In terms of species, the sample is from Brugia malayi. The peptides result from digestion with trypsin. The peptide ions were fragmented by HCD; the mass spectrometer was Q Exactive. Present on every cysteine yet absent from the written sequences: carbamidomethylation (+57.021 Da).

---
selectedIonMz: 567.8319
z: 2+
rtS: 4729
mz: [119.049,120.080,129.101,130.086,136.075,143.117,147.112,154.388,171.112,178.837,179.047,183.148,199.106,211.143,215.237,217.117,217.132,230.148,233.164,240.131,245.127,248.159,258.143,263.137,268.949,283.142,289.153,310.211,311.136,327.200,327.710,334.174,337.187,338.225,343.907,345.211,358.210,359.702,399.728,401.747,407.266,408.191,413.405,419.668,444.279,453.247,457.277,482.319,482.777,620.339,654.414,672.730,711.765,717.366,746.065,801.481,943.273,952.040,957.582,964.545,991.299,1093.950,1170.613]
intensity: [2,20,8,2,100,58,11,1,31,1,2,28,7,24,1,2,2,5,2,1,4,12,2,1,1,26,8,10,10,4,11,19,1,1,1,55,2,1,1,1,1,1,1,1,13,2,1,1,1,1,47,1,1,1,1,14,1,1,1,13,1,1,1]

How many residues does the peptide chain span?
It has 10 residues.

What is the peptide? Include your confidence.
AVYFPIVPTK
Reliability: 99%

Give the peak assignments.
[(120.080, "F immonium"), (129.101, "y1-H2O"), (130.086, "y1-NH3"), (136.075, "Y immonium"), (143.117, "a2"), (147.112, "y1"), (171.112, "b2"), (183.148, "internal PI-CO"), (199.106, "internal PT"), (211.143, "internal PI"), (217.132, "internal FP-CO"), (230.148, "y2-H2O"), (245.127, "internal FP"), (248.159, "y2"), (263.137, "internal VY"), (283.142, "internal YF-CO"), (310.211, "internal PIV"), (311.136, "internal YF"), (327.200, "y3-H2O"), (327.710, "y6++"), (334.174, "b3"), (345.211, "y3"), (358.210, "internal FPI"), (407.266, "internal PIVP"), (408.191, "internal YFP"), (444.279, "y4"), (457.277, "internal FPIV"), (482.777, "y8++"), (654.414, "y6"), (801.481, "y7"), (964.545, "y8")]

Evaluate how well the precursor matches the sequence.
Taking 567.8315 as the calculated m/z, the error equals +0.7 ppm.

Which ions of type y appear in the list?
y1, y2, y3, y4, y6, y7 and y8.

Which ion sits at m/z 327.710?
m/z 327.710: y6++, the last 6 residues (PIVPTK), charge 2+.

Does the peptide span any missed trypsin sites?
No, none.